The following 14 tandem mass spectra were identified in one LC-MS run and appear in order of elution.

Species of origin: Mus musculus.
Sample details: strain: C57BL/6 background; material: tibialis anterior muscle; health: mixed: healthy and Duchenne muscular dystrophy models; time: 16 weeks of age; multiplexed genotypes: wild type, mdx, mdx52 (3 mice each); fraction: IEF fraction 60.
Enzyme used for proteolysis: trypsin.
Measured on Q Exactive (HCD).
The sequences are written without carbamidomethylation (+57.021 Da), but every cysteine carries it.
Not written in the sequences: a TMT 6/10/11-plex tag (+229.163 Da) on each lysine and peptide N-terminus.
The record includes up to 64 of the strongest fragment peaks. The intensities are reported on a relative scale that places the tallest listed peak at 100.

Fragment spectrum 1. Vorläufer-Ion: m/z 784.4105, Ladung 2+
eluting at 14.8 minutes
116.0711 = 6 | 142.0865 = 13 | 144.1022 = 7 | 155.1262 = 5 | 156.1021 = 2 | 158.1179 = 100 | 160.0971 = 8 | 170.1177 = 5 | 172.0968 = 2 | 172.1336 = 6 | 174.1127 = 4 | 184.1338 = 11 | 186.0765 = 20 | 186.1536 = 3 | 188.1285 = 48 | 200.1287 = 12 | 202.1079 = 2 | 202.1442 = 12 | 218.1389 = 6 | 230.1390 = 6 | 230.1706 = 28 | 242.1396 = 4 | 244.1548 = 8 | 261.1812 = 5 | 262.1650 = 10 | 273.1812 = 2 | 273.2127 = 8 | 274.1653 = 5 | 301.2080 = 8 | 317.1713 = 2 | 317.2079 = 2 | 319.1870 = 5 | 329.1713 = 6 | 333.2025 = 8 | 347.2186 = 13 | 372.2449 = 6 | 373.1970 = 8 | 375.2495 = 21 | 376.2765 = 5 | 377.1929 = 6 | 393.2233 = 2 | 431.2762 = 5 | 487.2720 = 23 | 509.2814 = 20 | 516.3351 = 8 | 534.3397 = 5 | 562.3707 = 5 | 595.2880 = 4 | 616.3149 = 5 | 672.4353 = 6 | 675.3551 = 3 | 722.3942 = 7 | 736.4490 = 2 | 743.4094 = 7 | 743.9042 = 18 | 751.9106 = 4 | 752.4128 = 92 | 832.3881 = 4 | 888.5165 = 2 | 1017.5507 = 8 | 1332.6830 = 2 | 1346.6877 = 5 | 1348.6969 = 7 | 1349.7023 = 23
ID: AADESERGM[+15.9949]K (confidence 90%)
Ion assignments:
intact tag 230.17
a1 273.21
b1 301.21
b2 372.24
y1 376.28
b3 487.27
y3-CH4SO 516.34
b4 616.31
y4-CH4SO 672.44
precursor-CH4SO^2+ 752.41
b6 832.39
y6-CH4SO 888.52
y7-CH4SO 1017.55

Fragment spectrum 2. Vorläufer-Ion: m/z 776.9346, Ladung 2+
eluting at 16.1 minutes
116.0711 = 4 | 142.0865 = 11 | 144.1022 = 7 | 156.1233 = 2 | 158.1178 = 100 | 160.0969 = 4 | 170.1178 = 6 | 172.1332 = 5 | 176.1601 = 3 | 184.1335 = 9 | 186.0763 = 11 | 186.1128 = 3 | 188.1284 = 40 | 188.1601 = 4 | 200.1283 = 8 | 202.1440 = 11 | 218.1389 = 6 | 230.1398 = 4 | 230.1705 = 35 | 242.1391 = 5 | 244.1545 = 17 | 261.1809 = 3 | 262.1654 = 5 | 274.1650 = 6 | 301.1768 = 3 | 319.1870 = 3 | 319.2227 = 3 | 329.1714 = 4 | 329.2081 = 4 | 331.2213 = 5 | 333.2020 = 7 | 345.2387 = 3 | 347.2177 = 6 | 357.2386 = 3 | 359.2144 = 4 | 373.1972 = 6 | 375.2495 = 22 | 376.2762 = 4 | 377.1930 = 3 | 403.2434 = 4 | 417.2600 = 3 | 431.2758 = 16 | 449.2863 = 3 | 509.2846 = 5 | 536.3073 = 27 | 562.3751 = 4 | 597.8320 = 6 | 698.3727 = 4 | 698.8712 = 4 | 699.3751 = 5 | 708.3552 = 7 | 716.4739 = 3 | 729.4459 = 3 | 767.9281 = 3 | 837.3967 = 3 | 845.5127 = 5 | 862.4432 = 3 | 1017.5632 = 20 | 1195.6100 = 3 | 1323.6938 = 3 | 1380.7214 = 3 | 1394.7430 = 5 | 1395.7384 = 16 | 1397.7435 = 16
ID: EKEGDCK (confidence 98%)
Ion assignments:
intact tag 230.17
a1 331.22
b1 359.21
y1 376.28
b5^2+ 509.28
y2 536.31
y6^2+ 597.83
y4 708.36
b2 716.47
precursor-H2O^2+ 767.93
y5 837.40
b3 845.51
b5 1017.56

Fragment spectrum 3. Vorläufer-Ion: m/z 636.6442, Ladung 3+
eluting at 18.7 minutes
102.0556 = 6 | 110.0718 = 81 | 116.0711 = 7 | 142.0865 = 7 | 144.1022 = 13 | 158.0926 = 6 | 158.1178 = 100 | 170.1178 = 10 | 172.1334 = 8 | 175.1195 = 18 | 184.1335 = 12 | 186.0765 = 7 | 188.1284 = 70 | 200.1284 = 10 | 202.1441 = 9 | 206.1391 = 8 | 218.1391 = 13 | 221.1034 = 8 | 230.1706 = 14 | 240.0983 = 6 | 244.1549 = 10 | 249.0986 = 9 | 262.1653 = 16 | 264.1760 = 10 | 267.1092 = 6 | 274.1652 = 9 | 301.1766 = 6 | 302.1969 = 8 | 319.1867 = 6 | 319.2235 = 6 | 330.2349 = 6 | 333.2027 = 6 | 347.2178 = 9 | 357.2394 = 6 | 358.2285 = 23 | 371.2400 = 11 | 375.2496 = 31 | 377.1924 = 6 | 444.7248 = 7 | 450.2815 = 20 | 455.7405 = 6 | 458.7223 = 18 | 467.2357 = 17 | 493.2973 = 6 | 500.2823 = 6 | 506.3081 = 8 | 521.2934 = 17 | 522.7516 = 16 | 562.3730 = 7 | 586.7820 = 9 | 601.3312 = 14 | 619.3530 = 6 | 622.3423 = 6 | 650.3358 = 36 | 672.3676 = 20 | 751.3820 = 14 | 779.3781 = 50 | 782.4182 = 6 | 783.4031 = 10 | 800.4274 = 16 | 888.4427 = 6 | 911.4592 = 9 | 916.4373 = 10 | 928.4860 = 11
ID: QYEEHQQATEM[+15.9949]LR (confidence 99%)
Ion assignments:
imm. E 102.06
imm. H 110.07
y1-NH3 158.09
y1 175.12
intact tag 230.17
a1 330.23
b1 358.23
y3-CH4SO 371.24
b5^2+ 458.72
a2 493.30
y4-CH4SO 500.28
b2 521.29
b6^2+ 522.75
b7^2+ 586.78
y5-CH4SO 601.33
a3 622.34
b3 650.34
y6-CH4SO 672.37
a4 751.38
b4 779.38
y7-CH4SO 800.43
a5 888.44
b5 916.44
y8-CH4SO 928.49

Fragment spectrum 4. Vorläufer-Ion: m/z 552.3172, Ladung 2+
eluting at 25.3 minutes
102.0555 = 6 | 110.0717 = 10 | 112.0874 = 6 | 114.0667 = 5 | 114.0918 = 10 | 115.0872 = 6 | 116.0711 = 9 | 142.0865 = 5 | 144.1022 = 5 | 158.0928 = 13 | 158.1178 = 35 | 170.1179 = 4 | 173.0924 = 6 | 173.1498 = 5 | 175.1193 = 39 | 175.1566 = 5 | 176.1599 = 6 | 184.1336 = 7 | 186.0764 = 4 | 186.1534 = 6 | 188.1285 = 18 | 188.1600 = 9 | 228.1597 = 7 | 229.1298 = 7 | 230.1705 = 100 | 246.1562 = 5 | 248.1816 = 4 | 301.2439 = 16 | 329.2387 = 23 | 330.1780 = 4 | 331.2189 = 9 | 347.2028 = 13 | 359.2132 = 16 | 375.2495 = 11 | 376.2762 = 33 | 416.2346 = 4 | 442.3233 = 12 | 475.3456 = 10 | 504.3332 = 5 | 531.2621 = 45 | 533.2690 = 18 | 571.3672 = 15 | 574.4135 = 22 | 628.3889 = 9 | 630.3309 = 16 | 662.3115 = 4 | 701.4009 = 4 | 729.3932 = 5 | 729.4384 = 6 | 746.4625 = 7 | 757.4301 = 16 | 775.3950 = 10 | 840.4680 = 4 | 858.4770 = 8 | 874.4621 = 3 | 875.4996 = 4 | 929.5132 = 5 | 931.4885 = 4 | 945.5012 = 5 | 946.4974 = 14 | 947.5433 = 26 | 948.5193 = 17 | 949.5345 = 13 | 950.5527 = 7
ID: VLEGETAR (confidence 99%)
Ion assignments:
imm. E 102.06
imm. R-NH3 112.09
y1-NH3 158.09
y1 175.12
y2-NH3 229.13
intact tag 230.17
y2 246.16
a1 301.24
b1 329.24
y3-NH3 330.18
y3 347.20
b2 442.32
y5 533.27
b3 571.37
b4 628.39
y6 662.31
a5 729.44
b5 757.43
y7 775.40
b6-H2O 840.47
b6 858.48
b7 929.51

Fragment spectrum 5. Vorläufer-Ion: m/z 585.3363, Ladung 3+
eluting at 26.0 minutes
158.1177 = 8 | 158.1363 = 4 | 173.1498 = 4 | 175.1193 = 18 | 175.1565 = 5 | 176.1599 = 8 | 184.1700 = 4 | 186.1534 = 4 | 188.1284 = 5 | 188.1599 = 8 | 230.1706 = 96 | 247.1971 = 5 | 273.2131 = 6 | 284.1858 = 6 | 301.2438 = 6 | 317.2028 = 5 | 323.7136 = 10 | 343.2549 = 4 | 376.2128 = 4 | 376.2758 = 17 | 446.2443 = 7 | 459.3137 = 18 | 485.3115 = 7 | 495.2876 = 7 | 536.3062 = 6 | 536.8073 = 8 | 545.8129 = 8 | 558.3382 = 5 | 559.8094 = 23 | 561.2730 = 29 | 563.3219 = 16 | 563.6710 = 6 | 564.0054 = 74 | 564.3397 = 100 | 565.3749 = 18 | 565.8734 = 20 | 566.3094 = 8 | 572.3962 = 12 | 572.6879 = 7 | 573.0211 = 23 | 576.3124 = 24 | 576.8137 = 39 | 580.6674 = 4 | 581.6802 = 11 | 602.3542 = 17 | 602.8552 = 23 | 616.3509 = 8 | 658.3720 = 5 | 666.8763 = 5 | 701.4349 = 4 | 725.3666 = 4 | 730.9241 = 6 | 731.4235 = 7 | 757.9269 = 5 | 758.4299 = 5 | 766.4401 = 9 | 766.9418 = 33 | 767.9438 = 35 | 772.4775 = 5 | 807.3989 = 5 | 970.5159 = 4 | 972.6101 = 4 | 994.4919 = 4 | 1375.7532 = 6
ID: SEDKAEIM[+15.9949]K (confidence 90%)
Ion assignments:
intact tag 230.17
b1 317.20
y1 376.28
b2 446.24
y2-CH4SO 459.31
b5^2+ 495.29
b6^2+ 559.81
b3 561.27
precursor-CH4SO^3+ 564.01
precursor-CH4SO^3+ 13C 564.34
y3-CH4SO 572.40
b7^2+ 616.35
y5-CH4SO 772.48

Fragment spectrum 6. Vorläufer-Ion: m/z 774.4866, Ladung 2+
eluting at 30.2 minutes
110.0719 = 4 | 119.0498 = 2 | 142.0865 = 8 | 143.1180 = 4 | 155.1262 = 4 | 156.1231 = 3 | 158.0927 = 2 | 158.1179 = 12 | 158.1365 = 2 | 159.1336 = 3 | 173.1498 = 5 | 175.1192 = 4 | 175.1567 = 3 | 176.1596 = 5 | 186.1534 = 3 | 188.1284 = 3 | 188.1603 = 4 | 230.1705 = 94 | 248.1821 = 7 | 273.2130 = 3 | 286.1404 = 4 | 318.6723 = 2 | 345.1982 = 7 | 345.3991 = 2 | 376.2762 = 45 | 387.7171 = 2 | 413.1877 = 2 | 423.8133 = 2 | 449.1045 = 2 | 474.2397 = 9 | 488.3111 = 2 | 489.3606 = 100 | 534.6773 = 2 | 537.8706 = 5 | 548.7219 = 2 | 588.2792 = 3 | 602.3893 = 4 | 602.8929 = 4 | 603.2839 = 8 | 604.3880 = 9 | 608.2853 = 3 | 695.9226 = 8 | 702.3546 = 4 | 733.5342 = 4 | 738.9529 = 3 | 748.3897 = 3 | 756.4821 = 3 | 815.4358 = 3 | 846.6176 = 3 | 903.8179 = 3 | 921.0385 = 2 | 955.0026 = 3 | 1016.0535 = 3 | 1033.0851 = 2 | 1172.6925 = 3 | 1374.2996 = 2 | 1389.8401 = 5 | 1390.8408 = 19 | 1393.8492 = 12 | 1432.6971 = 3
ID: DEEVLKK (confidence 98%)
Ion assignments:
intact tag 230.17
b1 345.20
y1 376.28
b2 474.24
y5^2+ 537.87
y6^2+ 602.39
y6^2+ 13C 602.89
b3 603.28
b4 702.35
y2 733.53
b5 815.44
y3 846.62
b6 1172.69

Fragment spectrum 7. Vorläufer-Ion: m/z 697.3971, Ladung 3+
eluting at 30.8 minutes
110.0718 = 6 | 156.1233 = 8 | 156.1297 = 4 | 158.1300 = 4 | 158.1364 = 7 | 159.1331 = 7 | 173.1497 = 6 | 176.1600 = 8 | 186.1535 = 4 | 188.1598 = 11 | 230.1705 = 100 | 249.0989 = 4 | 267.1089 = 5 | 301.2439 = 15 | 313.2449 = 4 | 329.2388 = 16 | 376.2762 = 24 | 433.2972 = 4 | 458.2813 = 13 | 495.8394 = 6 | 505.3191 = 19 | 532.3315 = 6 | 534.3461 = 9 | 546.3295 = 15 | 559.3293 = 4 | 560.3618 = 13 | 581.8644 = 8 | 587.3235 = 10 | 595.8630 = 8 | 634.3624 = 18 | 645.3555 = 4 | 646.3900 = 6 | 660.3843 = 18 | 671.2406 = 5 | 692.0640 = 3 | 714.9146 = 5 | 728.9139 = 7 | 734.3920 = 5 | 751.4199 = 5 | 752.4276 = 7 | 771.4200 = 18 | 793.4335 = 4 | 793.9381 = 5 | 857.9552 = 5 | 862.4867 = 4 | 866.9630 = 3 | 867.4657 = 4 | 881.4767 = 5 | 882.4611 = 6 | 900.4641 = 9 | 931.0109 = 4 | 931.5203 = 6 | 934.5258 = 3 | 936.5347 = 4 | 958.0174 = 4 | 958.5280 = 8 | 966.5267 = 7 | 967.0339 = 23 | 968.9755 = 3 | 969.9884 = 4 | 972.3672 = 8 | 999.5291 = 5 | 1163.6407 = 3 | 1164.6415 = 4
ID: VEEFKVEHEEK (confidence 99%)
Ion assignments:
imm. H 110.07
intact tag 230.17
internal EH-H2O 249.10
internal EH 267.11
a1 301.24
b1 329.24
y1 376.28
b2 458.28
y2 505.32
b5^2+ 546.33
a3 559.33
b3 587.32
b6^2+ 595.86
y3 634.36
b7^2+ 660.38
b8^2+ 728.91
b4 734.39
y8^2+ 752.43
y4 771.42
b9^2+ 793.43
b9^2+ 13C 793.94
b10^2+ 857.96
y10^2+ 881.48
y5 900.46
y6 999.53

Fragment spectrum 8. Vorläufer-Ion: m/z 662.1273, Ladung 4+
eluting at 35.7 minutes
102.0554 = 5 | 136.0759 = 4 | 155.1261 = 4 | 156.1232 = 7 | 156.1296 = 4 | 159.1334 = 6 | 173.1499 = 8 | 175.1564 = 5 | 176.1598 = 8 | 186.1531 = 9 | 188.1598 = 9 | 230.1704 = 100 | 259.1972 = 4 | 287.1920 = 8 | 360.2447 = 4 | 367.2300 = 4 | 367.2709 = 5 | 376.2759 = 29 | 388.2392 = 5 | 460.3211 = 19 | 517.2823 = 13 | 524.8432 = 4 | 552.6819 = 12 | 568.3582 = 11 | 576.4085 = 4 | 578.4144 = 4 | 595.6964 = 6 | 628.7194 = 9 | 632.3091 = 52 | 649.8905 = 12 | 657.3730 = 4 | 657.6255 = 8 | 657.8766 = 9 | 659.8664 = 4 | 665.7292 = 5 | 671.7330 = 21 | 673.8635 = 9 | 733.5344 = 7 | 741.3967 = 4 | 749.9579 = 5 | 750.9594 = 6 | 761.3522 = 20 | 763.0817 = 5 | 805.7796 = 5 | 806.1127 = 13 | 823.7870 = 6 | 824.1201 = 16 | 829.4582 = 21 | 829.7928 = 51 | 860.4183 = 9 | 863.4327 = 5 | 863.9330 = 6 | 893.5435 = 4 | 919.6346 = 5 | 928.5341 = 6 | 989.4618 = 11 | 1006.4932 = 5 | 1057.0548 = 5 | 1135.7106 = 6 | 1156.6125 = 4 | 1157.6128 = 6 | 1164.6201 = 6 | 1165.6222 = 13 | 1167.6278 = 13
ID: EM[+15.9949]ANAAQPSLLPEESVKK (confidence 90%)
Ion assignments:
imm. E 102.06
intact tag 230.17
y2^2+ 367.27
y1 376.28
y4^2+ 460.32
y5^2+ 524.84
precursor-H2O^4+ 657.63
precursor-H2O^4+ 13C 657.88
y2 733.53
y4 919.63

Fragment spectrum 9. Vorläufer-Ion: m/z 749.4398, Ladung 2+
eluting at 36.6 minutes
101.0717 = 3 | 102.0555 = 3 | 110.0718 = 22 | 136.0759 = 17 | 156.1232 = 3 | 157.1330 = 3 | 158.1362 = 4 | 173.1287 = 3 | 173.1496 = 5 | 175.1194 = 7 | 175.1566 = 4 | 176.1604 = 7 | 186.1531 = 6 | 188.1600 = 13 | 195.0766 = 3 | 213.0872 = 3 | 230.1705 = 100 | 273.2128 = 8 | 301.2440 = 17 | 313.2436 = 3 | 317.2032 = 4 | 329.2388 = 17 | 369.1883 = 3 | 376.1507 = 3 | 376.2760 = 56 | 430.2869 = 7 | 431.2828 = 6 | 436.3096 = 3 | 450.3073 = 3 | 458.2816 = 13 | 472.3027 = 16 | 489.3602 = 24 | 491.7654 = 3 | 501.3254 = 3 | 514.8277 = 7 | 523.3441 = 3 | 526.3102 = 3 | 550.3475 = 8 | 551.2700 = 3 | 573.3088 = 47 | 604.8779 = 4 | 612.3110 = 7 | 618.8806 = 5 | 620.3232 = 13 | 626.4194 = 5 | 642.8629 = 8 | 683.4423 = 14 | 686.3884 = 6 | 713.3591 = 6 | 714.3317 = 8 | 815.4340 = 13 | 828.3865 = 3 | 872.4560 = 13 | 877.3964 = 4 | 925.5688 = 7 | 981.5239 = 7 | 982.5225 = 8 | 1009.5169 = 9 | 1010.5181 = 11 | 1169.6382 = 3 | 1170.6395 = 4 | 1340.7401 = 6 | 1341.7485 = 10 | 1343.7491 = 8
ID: VEDLEGHIK (confidence 99%)
Ion assignments:
imm. E 102.06
imm. H 110.07
intact tag 230.17
a1 301.24
b1 329.24
y1 376.28
a2 430.29
b2 458.28
y2 489.36
b3 573.31
y3 626.42
y4 683.44
b4 686.39
b5 815.43
b6 872.46
y6 925.57
a7 981.52
a7 13C 982.52
b7 1009.52
b7 13C 1010.52
y8 1169.64
y8 13C 1170.64

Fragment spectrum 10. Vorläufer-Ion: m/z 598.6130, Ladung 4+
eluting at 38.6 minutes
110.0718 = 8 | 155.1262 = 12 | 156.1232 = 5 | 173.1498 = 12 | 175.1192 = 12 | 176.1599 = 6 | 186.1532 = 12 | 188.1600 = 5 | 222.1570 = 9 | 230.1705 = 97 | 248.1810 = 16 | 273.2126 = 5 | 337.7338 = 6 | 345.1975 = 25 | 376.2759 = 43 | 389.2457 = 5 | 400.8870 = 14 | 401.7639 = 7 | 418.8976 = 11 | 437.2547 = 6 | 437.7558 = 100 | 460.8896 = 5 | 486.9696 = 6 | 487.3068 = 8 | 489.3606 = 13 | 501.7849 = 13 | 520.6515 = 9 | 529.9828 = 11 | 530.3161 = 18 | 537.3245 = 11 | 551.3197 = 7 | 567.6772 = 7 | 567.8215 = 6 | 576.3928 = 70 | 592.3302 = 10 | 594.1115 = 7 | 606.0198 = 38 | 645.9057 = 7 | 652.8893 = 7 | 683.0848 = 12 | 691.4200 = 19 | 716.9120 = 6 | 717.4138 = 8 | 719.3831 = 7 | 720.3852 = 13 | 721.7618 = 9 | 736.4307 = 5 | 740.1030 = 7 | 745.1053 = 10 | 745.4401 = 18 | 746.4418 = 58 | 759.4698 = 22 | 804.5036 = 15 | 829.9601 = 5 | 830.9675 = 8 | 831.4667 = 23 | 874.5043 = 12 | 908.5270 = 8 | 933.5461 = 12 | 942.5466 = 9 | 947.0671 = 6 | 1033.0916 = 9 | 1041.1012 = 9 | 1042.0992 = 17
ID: DKGDAGVKELDSLK (confidence 99%)
Ion assignments:
intact tag 230.17
b1 345.20
y1 376.28
b4^2+ 437.76
b8^3+ 486.97
internal KE 487.31
y2 489.36
b6^2+ 501.78
b9^3+ 529.98
internal KGD 530.32
b7^2+ 551.32
b10^3+ 567.68
y3 576.39
precursor-H2O^4+ 594.11
b11^3+ 606.02
y7^2+ 645.91
y13^3+ 683.08
y4 691.42
y5 804.50
b4 874.50
b11^2+ 908.53
y6 933.55

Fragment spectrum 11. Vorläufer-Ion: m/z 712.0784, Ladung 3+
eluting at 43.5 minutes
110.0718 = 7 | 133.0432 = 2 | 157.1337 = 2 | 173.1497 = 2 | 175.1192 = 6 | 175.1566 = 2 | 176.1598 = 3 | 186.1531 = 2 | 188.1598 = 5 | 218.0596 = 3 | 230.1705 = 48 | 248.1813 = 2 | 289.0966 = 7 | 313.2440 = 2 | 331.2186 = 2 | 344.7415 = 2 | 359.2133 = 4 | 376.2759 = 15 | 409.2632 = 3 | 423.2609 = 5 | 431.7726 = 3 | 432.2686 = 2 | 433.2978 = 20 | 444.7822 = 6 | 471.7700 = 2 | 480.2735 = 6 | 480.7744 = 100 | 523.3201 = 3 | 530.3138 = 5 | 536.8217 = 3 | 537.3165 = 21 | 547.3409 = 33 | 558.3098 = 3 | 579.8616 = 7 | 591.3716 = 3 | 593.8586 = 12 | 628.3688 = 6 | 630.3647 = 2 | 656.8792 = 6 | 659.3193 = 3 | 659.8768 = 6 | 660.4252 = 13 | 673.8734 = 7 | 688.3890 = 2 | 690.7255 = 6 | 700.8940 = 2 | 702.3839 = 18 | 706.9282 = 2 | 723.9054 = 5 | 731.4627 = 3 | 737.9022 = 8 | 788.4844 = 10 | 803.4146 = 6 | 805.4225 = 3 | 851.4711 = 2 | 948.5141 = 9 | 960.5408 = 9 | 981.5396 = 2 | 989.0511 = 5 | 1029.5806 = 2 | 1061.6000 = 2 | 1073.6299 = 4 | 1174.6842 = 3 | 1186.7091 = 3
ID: EKEDLLCGAINGK (confidence 99%)
Ion assignments:
imm. C(cam) 133.04
internal CG 218.06
intact tag 230.17
internal CGA 289.10
a1 331.22
b1 359.21
y1 376.28
b3^2+ 423.26
y2 433.30
b4-H2O^2+ 471.77
b4^2+ 480.77
y3-NH3 530.31
b5^2+ 537.32
y3 547.34
b6^2+ 593.86
y4 660.43
b7^2+ 673.87
b8^2+ 702.38
y5 731.46
b9^2+ 737.90
y6 788.48
b11^2+ 851.47
y7 948.51
b4 960.54
y8 1061.60
b5 1073.63
y9 1174.68
b6 1186.71

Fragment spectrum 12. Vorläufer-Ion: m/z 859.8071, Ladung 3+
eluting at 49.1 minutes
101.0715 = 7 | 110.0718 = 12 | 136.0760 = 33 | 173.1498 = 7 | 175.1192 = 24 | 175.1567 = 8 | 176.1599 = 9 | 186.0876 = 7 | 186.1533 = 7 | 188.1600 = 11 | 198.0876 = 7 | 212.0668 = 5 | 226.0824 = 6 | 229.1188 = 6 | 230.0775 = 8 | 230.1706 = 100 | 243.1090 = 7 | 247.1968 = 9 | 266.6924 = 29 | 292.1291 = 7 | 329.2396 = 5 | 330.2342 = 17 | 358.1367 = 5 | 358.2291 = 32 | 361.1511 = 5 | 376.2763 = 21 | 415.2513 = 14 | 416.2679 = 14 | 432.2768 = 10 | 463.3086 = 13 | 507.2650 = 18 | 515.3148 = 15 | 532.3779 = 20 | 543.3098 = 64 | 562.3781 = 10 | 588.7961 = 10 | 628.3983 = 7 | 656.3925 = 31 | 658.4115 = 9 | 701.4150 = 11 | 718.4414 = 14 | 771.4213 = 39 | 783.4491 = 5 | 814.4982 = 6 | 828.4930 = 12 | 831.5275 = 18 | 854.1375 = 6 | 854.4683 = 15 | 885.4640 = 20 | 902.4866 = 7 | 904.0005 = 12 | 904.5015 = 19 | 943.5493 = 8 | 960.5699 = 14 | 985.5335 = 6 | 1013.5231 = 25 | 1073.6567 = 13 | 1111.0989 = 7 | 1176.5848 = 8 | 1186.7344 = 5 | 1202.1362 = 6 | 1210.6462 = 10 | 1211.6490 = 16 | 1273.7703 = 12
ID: QGQIDNQYQSLLELGEKR (confidence 99%)
Ion assignments:
imm. Q 101.07
imm. Y 136.08
y1 175.12
internal GQ 186.09
internal ID 229.12
internal DN 230.08
intact tag 230.17
internal NQ 243.11
y2^2+ 266.69
internal QY 292.13
a1 330.23
internal DNQ 358.14
b1 358.23
b2 415.25
y5^2+ 416.27
a3 515.31
y2 532.38
b3 543.31
a4 628.40
b4 656.39
y10^2+ 701.42
y4 718.44
b5 771.42
y5-NH3 814.50
y5 831.53
precursor-NH3^3+ 854.14
precursor-NH3^3+ 13C 854.47
b6 885.46
y13^2+ 904.00
y13^2+ 13C 904.50
y6-NH3 943.55
y6 960.57
a7 985.53
b7 1013.52
y7 1073.66
b8 1176.58
y8 1186.73
y9 1273.77

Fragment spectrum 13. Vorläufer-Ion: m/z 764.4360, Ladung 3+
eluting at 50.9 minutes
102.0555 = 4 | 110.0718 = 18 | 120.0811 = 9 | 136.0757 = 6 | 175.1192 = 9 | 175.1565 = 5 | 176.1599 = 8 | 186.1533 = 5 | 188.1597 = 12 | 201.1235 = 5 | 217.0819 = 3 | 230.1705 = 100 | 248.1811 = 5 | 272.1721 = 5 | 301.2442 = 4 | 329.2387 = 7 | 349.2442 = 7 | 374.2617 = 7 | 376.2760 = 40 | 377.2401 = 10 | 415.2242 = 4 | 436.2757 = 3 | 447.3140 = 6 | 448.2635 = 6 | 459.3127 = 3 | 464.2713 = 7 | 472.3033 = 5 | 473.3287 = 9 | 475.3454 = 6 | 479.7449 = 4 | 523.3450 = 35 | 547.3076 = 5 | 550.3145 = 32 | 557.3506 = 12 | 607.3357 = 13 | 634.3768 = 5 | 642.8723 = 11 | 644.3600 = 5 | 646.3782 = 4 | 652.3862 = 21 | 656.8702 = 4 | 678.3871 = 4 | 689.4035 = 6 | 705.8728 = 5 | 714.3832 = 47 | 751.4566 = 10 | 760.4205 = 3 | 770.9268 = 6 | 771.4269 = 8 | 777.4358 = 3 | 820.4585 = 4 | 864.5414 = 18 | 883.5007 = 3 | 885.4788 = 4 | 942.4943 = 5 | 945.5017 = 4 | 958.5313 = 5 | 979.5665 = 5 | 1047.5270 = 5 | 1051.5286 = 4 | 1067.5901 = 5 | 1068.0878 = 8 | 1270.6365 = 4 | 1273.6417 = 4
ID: FSYKDNVDLVEFK (confidence 99%)
Ion assignments:
imm. E 102.06
imm. F 120.08
imm. Y 136.08
intact tag 230.17
a1 349.24
y1 376.28
b1 377.24
a2 436.28
b2 464.27
y2 523.35
b5^2+ 550.31
b6^2+ 607.34
y3-H2O 634.38
y3 652.39
b7^2+ 656.87
b8-NH3^2+ 705.87
b8^2+ 714.38
y4 751.46
b9^2+ 770.93
b9^2+ 13C 771.43
b10^2+ 820.46
y5 864.54
y6 979.57

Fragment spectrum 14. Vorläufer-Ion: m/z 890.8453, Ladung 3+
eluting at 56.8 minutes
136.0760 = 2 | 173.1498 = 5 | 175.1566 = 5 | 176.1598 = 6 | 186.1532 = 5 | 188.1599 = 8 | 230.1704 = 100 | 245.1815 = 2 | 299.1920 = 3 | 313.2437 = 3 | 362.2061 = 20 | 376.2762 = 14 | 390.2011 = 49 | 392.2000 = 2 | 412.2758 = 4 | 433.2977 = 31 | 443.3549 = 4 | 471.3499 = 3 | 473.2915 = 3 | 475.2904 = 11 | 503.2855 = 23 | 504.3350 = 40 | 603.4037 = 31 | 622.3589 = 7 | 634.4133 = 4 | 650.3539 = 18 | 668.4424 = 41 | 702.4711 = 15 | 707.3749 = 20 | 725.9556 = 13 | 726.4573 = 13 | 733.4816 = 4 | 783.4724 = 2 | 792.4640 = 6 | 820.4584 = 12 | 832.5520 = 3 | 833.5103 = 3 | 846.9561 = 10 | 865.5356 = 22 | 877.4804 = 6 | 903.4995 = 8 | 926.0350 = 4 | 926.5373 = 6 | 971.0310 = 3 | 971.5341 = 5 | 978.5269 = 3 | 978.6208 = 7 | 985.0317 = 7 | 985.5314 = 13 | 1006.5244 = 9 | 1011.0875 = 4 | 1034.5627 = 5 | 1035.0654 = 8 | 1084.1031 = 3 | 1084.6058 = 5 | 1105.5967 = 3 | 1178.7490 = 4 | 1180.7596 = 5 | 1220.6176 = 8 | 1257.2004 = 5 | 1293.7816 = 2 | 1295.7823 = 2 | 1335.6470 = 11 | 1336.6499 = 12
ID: CLFGLGEVDDKIYVVAGK (confidence 99%)
Ion assignments:
imm. Y 136.08
intact tag 230.17
a1 362.21
y1 376.28
b1 390.20
y2 433.30
internal KI-CO 443.35
internal KI 471.35
internal DK 473.29
a2 475.29
b2 503.29
y3 504.34
y4 603.40
a3 622.36
internal KIY 634.41
b3 650.35
y8^2+ 668.44
y5 702.47
b4 707.37
y9^2+ 725.96
y9^2+ 13C 726.46
internal KIYV 733.48
y10^2+ 783.47
a5 792.46
b5 820.46
b11^2+ 846.96
y6 865.54
b6 877.48
b12^2+ 903.50
y13^2+ 926.04
y13^2+ 13C 926.54
a7 978.53
y7 978.62
b13^2+ 985.03
b13^2+ 13C 985.53
b7 1006.52
y15^2+ 1011.09
b14^2+ 1034.56
b14^2+ 13C 1035.07
b15^2+ 1084.10
b15^2+ 13C 1084.61
b8 1105.60
b9 1220.62
b10 1335.65
b10 13C 1336.65